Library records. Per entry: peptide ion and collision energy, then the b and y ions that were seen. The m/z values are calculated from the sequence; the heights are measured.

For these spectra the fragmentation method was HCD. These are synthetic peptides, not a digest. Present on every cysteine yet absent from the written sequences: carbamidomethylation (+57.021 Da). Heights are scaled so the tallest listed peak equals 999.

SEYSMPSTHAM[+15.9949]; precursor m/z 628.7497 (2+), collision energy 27
166.053	210	y1
217.082	310	b2
237.090	50	y2
330.145	20	y6++
374.149	50	y3
380.145	120	b3
395.665	50	y7++
467.177	100	b4
475.197	40	y4
520.712	60	y9++
562.229	30	y5
598.218	30	b5
659.282	999	y6
790.322	200	y7
877.354	330	y8
1040.418	240	y9

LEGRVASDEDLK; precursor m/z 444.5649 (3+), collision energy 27
147.113	80	y1
243.134	100	b2
260.197	290	y2
313.685	10	b6++
375.224	20	y3
504.266	50	y4
536.749	30	b10++
545.280	759	y10++
609.802	999	y11++
619.293	20	y5
626.362	20	b6
706.325	60	y6
777.362	20	y7
828.421	10	b8
1072.491	50	b10

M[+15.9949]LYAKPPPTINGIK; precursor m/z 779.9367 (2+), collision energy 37
147.113	100	y1
261.127	509	b2
317.218	80	y3
371.727	30	y7++
420.253	60	y8++
424.190	579	b3
431.261	70	y4
468.779	50	y9++
495.227	70	b4
544.345	40	y5
645.393	30	y6
720.375	30	b6
742.446	170	y7
839.499	480	y8
936.551	999	y9
1064.646	80	y10
1135.683	30	y11

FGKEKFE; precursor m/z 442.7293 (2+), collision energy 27
148.060	360	y1
205.097	160	b2
295.129	250	y2
295.668	20	b5++
333.192	90	b3
340.684	330	y5++
369.195	969	y6++
423.224	120	y3
462.235	180	b4
552.266	330	y4
590.330	280	b5
680.361	300	y5
737.398	999	b6

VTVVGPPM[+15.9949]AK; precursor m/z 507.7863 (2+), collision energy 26
201.123	240	b2
280.149	10	y5++
300.192	160	b3
308.660	10	y6++
358.194	40	y7++
399.260	100	b4
407.728	90	y8++
456.282	50	b5
458.252	30	y9++
462.238	20	y4
559.291	390	y5
616.312	999	y6
715.381	569	y7
814.449	320	y8
915.497	50	y9

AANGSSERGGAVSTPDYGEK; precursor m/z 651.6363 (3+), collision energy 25
143.081	290	b2
147.113	20	y1
257.124	130	b3
314.146	60	b4
333.177	20	y3
354.664	190	y6++
401.178	40	b5
405.187	70	y7++
448.703	40	y8++
479.720	130	b11++
496.240	140	y4
498.238	40	y9++
529.255	140	b12++
572.771	70	b13++
611.267	20	y5
623.295	40	b14++
668.828	40	y13++
708.320	569	y6
733.350	80	y14++
776.866	400	y15++
809.368	200	y7
820.382	370	y16++
848.892	759	y17++
887.397	40	b10
896.400	659	y8
905.914	999	y18++
941.432	80	y19++
958.434	230	b11
995.468	80	y9
1057.502	80	b12
1066.505	20	y10
1144.534	20	b13
1245.582	30	b14

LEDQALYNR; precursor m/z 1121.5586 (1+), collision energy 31
175.119	240	y1
358.161	40	b3
452.225	70	y3
486.219	50	b4
557.257	210	b5
565.309	50	y4
636.346	50	y5
670.341	90	b6
764.405	999	y6
879.432	230	y7

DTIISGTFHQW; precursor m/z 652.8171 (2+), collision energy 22
205.097	30	y1
217.082	120	b2
330.166	450	b3
333.156	20	y2
443.250	250	b4
470.215	50	y3
488.238	60	y8++
530.282	110	b5
544.780	120	y9++
617.283	60	y4
688.351	10	b7
718.331	70	y5
775.352	360	y6
862.384	999	y7
972.479	20	b9
975.468	599	y8
1088.552	90	y9
1100.537	40	b10

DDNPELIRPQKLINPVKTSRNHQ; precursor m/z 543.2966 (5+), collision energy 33
147.076	669	y1
231.061	729	b2
284.135	70	y2
345.104	160	b3
356.197	70	y9+++
371.683	60	y6++
435.731	260	y7++
436.230	120	b11+++
512.299	60	y13+++
533.791	649	y9++
587.336	120	y15+++
590.813	340	y10++
639.369	260	y16+++
641.311	170	y5
647.355	210	y11++
677.064	569	y17+++
703.897	120	y12++
714.759	999	y18+++
742.359	539	y6
757.773	989	y19+++
790.124	140	y20+++
870.454	709	y7
880.500	70	y15++
1066.575	110	y9

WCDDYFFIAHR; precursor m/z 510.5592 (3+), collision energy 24
175.119	150	y1
192.111	30	y3++
248.653	220	y4++
312.178	240	y2
322.187	270	y5++
347.117	90	b2
383.215	999	y3
395.722	90	y6++
462.144	20	b3
477.253	70	y7++
496.299	799	y4
534.767	110	y8++
577.171	90	b4
592.280	450	y9++
643.367	689	y5
672.296	719	y10++
740.234	200	b5
790.436	180	y6
887.303	230	b6
953.499	30	y7
1034.371	120	b7

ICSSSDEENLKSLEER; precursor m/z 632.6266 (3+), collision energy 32
175.119	110	y1
274.122	250	b2
304.162	200	y2
361.154	20	b3
381.211	20	y6++
433.204	60	y3
494.775	30	y8++
546.288	70	y4
559.296	50	y9++
623.817	130	y10++
633.320	609	y5
681.331	90	y11++
724.847	190	y12++
761.415	240	y6
768.363	350	y13++
811.879	999	y14++
891.894	410	y15++
988.542	110	y8
1022.373	10	b9
1117.585	60	y9
1246.627	40	y10
1361.654	30	y11
1448.686	30	y12
1535.718	10	y13